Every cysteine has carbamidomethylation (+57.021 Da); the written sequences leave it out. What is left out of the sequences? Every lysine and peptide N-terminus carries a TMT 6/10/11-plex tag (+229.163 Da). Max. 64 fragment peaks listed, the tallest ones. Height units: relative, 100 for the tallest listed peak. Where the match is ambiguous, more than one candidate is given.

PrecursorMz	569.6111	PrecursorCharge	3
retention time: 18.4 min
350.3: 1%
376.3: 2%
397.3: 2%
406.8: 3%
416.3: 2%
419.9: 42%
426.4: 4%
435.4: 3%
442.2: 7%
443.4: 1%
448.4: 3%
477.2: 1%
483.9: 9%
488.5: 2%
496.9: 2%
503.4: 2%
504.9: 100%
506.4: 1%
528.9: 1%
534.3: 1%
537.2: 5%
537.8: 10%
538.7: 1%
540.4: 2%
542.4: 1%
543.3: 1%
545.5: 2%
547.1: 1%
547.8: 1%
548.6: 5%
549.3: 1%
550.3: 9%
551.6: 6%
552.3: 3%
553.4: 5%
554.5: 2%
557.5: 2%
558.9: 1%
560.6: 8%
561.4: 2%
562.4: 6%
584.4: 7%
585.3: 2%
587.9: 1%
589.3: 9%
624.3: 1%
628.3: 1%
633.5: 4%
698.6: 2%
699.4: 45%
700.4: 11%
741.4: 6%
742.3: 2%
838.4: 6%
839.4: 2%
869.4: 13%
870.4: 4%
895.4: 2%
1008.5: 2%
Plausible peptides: {"GEPADP(+15.99)GPP(+15.99)GEP(+15.99)GPR": "70%", "none of these": "30%"}
Fragment matches: 442.2 = y4, 741.4 = y7, 838.4 = y8, 419.9 = y8++, 448.4 = y9++, 504.9 = y10++, 562.4 = y11++, 416.3 = b2, 584.4 = b4, 699.4 = b5, 869.4 = b7, 435.4 = b7++, 483.9 = b8++, 633.5 = b11++, 426.4 = b7-H2O++, 443.4 = y4 M+1, 585.3 = b4 M+1, 700.4 = b5 M+1, 742.3 = y7 M+1, 839.4 = y8 M+1, 870.4 = b7 M+1

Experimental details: Sample origin: Mus musculus. Digestion protease: trypsin. Acquired on Orbitrap Fusion Lumos with CID. Fragments were measured at unit resolution, so match them within 0.5 m/z.